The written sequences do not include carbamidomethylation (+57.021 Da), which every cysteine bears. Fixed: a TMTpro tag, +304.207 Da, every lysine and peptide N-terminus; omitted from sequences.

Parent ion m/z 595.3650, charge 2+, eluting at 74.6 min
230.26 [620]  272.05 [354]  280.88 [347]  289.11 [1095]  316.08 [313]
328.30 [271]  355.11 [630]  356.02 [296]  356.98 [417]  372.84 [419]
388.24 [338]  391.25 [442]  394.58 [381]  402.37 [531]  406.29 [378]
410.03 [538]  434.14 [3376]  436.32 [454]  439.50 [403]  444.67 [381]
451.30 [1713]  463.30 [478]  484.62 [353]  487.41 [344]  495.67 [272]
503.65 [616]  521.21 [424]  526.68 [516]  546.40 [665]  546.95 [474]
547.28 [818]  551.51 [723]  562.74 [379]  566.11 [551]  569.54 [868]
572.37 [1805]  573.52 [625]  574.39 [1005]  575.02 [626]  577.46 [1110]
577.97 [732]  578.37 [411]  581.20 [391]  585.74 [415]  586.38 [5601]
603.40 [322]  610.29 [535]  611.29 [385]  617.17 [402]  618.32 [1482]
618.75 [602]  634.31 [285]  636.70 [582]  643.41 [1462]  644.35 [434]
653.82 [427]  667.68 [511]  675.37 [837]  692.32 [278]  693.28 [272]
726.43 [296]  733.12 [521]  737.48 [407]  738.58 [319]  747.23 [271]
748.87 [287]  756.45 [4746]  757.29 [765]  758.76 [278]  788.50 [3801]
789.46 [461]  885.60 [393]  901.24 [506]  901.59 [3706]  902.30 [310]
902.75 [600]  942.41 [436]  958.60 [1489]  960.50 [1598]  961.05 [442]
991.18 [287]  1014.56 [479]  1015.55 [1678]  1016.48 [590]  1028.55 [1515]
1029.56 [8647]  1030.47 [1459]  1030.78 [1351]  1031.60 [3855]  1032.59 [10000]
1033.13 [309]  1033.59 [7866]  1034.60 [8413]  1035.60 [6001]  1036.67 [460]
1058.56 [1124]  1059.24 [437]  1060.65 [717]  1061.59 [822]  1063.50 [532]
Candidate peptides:
1. EIAGLLGGR (confidence 0.99)
Modified residues: only the fixed ones | Elemental formula: C46[13C]7H93N13[15N]2O15 | Calculated mass: 1188.7151 Da | Explained intensity: 29% | Bond coverage: 8 of 8 | Organism: Streptomyces formicae | Measured neutral mass: 1188.715 Da
Peak identities: 289.11: y3; 572.37: y6; 643.41: y7; 756.45: y8; 434.14: b1; 547.28: b2; 618.32: b3; 675.37: b4; 788.50: b5; 901.59: b6; 958.60: b7; 1015.55: b8; 406.29: a1; 586.38: prec-H2O++; 573.52: y6 isotope; 644.35: y7 isotope; 757.29: y8 isotope; 789.46: b5 isotope; 1016.48: b8 isotope

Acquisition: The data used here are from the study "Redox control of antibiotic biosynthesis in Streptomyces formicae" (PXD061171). Organism of origin: Streptomyces formicae. Enzyme: trypsin. The peptide ions were fragmented by CID; the mass spectrometer was Orbitrap Eclipse. Fragment m/z values are accurate only to about 0.5.